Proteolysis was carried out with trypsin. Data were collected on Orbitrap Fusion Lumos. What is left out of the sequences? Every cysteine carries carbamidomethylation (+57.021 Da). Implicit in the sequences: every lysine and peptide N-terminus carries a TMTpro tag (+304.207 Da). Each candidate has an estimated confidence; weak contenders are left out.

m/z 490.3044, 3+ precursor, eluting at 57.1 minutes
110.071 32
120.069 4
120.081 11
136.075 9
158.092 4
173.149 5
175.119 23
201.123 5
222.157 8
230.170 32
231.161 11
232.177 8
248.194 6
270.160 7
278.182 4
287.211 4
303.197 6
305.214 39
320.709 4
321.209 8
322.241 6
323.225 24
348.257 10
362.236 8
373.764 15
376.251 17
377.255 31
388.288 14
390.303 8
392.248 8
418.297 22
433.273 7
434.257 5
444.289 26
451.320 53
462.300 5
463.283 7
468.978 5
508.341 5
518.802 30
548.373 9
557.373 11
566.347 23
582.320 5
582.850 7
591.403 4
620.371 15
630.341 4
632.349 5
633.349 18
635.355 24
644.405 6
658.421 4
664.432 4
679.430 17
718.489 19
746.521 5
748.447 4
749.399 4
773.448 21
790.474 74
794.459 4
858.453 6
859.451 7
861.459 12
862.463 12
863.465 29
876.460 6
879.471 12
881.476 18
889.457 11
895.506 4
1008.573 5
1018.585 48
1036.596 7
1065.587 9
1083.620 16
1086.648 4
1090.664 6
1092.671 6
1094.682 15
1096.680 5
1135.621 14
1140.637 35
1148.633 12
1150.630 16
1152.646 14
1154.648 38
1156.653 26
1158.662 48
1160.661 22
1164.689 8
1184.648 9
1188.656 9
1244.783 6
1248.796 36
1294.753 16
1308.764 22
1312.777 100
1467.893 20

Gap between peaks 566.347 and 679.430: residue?
The spacing comes out at 113.083. That corresponds to leucine or isoleucine (L/I), residue mass 113.084.

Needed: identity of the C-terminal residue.
K = lysine.

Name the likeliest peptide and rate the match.
RLTDLDK [high]

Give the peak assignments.
231.161: b1²⁺
305.214: intact tag
451.320: y1
557.373: b2-NH3
566.347: y2
658.421: b3-NH3
679.430: y3
773.448: b4-NH3
790.474: b4
794.459: y4
895.506: y5
1018.585: b6

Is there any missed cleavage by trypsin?
Total missed: 1 (after R1).

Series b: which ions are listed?
b1, b4 and b6.

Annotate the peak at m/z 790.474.
You are looking at b4 at m/z 790.474, which corresponds to the first 4 residues (RLTD), charge 1+.